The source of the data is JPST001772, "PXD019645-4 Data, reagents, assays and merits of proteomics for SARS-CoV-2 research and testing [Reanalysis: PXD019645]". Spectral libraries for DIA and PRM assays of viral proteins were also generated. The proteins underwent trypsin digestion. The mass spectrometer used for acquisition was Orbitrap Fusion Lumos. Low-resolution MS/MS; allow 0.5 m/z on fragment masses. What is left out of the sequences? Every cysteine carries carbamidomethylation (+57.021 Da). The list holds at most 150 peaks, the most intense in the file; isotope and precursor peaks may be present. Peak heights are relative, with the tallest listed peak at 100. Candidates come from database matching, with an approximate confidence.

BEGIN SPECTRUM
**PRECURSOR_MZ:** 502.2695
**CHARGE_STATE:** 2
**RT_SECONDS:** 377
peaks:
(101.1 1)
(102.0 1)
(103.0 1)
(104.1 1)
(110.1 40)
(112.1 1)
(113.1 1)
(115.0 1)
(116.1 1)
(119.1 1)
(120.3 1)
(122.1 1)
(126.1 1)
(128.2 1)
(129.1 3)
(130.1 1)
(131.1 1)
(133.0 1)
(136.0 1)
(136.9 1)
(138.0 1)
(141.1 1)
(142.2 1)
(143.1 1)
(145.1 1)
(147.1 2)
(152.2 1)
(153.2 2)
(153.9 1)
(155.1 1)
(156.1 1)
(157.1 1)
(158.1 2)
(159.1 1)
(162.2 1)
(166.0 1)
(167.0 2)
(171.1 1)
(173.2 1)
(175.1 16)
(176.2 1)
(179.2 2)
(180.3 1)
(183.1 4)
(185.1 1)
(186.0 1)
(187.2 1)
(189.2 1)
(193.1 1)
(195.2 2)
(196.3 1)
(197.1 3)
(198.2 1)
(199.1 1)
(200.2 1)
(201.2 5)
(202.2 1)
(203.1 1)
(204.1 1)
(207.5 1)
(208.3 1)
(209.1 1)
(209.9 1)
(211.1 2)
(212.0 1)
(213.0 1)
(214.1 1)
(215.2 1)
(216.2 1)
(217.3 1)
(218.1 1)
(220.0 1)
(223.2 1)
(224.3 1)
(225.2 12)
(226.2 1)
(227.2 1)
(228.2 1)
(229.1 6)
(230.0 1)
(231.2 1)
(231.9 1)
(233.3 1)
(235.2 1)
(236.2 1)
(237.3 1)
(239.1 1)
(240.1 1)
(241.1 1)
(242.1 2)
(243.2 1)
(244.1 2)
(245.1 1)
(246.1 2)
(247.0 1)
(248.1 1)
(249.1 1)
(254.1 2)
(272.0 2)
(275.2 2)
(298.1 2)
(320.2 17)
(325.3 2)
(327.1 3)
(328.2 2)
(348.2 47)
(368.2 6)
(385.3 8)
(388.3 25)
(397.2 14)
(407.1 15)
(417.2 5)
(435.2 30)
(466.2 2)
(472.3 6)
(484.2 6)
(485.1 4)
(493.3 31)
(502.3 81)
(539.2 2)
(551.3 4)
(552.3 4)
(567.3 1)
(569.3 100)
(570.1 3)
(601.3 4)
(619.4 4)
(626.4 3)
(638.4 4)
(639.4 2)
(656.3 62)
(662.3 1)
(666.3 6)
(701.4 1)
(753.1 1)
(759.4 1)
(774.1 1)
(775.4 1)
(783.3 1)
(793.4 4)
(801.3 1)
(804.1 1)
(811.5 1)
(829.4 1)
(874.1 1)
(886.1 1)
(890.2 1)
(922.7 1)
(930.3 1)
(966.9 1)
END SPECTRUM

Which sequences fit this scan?
[-17.0265]-QVHSPSPLR, probability 0.99

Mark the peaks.
mz,ion
110.1,immonium H
158.1,y1-NH3
175.1,y1
183.1,a2
320.2,a3
348.2,b3
368.2,y3-NH3
385.3,y3
388.3,y7-H2O++
397.2,y7++
407.1,a4
417.2,b4-H2O
435.2,b4
472.3,y4
493.3,parent-H2O++
551.3,y5-H2O
569.3,y5
601.3,b6-H2O
619.4,b6
638.4,y6-H2O
656.3,y6
793.4,y7

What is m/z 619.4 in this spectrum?
m/z 619.4 is b6: the first 6 residues (QVHSPS), charge 1+.